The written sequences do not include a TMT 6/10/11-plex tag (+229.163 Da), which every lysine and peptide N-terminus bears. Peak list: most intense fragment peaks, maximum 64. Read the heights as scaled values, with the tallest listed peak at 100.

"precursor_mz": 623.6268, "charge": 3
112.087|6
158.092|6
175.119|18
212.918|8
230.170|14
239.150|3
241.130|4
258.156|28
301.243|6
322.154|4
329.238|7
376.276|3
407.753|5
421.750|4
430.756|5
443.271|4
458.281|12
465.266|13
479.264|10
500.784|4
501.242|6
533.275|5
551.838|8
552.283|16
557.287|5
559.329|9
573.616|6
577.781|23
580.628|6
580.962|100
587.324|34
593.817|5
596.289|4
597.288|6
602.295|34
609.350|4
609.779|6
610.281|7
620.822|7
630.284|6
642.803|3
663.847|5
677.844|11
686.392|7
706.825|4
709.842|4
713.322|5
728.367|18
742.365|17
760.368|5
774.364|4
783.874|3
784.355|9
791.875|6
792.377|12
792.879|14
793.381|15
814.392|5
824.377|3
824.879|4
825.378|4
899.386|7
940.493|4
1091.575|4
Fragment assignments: 175.119: y1 +R, 322.154: y2 +M(ox), 329.238: b1 +V, 458.281: b2 +E, 587.324: b3 +E, 686.392: b4 +V, 421.750: b5^2 +R, 479.264: b6^2 +D, 709.842: b10^2, 774.364: b11^2 +E, 158.092: y1-NH3, 258.156: y2-CH4SO, 501.242: y4-CH4SO, 630.284: y5-CH4SO, 940.493: b6-NH3, 301.243: a1, 559.329: a3, 602.295: p-CH4SO^3, 112.087: imm R-NH3, 230.170: whole tag
Proposed sequence: VEEVRDAM(ox)ENEM(ox)R
Assignment confidence: 99%
Other possibilities: none found
Molecular formula: C71[13C]4H126N21[15N]O29S2; Monoisotopic mass: 1867.8607 Da; Intensity explained: 35%; Bonds covered: 9 of 12; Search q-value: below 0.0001; Precursor neutral mass: 1867.859 Da; Residues whose order the peaks leave open: A7-N10

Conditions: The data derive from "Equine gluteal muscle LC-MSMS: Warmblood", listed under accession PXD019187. Organism of origin: Equus caballus. Protein digestion was performed with trypsin. Measurements were performed with Q Exactive HF as the instrument.